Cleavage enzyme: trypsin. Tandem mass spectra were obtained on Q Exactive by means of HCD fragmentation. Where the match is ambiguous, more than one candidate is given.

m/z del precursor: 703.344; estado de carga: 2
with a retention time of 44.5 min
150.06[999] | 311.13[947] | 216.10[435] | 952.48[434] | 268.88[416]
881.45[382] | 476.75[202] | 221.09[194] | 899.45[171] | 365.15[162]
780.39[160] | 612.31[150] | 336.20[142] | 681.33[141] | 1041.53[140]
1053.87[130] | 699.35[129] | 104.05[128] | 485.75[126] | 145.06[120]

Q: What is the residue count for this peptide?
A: It contains 14 residues.

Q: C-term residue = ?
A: It is methionine (M).

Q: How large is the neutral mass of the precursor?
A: Take the m/z, subtract 1.00728, multiply what remains by 2, and you get 1404.673 Da.

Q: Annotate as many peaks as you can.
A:
104.05  immonium M
145.06  SG internal
150.06  y_1
216.10  ASG internal
221.09  y_2
336.20  b_3
365.15  y_4
476.75  b_9-H2O 2+
485.75  b_9 2+
612.31  b_5
681.33  b_6-H2O
699.35  b_6
780.39  b_7-H2O
881.45  b_8-H2O
899.45  b_8
952.48  b_9-H2O
1041.53  b_10

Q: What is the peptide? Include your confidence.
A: VVHEFSVTAASGAM - firm

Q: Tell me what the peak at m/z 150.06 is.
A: It is y_1 at m/z 150.06: the last residue (M), charge 1+.